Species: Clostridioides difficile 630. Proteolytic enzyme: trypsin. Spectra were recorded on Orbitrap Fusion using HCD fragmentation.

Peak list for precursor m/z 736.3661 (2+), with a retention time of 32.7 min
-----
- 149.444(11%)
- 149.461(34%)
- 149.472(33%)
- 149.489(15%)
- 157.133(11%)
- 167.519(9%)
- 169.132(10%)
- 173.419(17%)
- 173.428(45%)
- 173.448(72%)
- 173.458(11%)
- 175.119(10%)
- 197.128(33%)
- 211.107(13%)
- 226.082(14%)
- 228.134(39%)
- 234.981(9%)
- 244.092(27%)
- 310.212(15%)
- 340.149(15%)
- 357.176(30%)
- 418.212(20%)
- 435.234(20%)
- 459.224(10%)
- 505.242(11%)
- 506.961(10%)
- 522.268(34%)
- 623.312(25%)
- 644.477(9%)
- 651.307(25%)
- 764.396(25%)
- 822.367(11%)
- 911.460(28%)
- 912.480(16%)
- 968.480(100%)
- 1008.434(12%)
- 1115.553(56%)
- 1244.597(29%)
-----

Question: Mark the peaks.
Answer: 968.480 = y8+, 1115.553 = y9+, 228.134 = b2+, 522.268 = y4+, 357.176 = b3+, 1244.597 = y10+, 911.460 = y7+, 244.092 = int. NE, 764.396 = y6+, 651.307 = y5+, 435.234 = y3+, 418.212 = y3-NH3+, 340.149 = b3-NH3+, 226.082 = int. NE-H2O, 211.107 = b2-NH3+, 505.242 = y4-NH3+, 175.119 = y1+

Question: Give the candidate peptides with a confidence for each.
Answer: INEFGFIESPYR (confidence 99%)

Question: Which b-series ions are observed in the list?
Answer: b2 and b3.